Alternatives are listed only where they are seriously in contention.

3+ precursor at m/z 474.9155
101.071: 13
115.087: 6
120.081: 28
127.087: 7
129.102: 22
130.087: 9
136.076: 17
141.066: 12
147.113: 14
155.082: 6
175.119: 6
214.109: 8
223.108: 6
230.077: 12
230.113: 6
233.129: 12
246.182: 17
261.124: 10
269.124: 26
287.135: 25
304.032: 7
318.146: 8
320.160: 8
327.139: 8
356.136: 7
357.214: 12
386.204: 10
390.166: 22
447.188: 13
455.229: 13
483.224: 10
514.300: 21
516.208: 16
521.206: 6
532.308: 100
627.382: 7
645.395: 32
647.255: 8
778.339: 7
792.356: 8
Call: GPYEMSLIGTQVK (confidence 99%)
Modifications: none | Theoretical neutral mass: 1421.7225 Da | Bond coverage: 7 of 12 | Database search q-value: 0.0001 | Taxon: Helicobacter cinaedi | Order not fixed by the main ion series: G1-P2, M5-L7, G9-Q11
Peak labels: 101.071 (imm Q), 127.087 (a(2)), 129.102 (y(1)-H2O), 130.087 (y(1)-NH3), 136.076 (imm Y), 147.113 (y(1)), 155.082 (b(2)), 230.113 (internal-TQ), 233.129 (internal-PY-CO), 246.182 (y(2)), 261.124 (internal-PY), 269.124 (internal-GTQ-H2O), 287.135 (internal-GTQ), 318.146 (b(3)), 357.214 (y(3)-NH3), 386.204 (internal-GTQV), 390.166 (internal-PYE), 447.188 (b(4)), 514.300 (y(5)-H2O), 521.206 (internal-PYEM), 532.308 (y(5)), 627.382 (y(6)-H2O), 645.395 (y(6)), 647.255 (b(6)-H2O), 778.339 (b(7))

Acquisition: Organism of origin: Helicobacter cinaedi CCUG 18818 = ATCC BAA-847. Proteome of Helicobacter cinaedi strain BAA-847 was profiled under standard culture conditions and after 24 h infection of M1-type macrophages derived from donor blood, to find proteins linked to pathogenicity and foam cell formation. Enzyme used for proteolysis: trypsin. The measurements were made on Q Exactive HF.